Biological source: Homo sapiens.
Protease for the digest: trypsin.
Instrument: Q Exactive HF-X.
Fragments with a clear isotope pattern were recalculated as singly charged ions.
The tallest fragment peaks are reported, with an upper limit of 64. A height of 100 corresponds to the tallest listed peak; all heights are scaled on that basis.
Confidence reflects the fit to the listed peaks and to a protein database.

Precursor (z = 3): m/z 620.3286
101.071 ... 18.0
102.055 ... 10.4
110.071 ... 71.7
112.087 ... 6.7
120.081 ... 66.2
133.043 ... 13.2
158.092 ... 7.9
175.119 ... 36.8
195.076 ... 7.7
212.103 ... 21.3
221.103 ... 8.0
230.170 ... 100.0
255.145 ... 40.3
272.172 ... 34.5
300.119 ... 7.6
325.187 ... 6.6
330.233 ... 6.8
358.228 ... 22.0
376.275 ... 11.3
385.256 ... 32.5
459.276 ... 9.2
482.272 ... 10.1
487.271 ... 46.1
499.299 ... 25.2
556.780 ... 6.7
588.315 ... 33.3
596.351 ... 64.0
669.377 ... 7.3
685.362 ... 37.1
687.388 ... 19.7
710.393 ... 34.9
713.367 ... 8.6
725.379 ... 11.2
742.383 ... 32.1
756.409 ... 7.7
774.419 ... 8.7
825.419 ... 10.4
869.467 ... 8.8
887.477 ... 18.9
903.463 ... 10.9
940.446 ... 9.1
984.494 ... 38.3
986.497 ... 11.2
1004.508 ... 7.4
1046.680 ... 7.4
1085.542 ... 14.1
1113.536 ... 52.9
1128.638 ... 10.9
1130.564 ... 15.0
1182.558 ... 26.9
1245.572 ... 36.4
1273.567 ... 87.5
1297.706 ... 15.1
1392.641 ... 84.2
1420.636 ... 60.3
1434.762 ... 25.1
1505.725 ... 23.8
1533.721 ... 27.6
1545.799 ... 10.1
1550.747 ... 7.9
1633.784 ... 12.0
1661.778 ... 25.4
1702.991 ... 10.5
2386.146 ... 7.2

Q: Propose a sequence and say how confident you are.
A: [+229.1629]-EQTVSETLGPGGEAVR
Certainty: 0.99
Next best: none found

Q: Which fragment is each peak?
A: 175.119 is y1, 685.362 is y7, 742.383 is y8, 487.271 is b2, 588.315 is b3, 687.388 is b4, 774.419 is b5, 903.463 is b6, 1004.508 is b7, 158.092 is y1-NH3, 669.377 is b4-H2O, 756.409 is b5-H2O, 986.497 is b7-H2O, 459.276 is a2, 101.071 is immonium Q, 102.055 is immonium E, 112.087 is immonium R-NH3, 230.170 is tag ion

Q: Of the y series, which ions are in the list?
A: y1, y7 and y8.

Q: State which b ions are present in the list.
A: b2, b3, b4, b5, b6 and b7.

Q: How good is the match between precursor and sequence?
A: Error in ppm: +0.2 (calculated m/z 620.3284).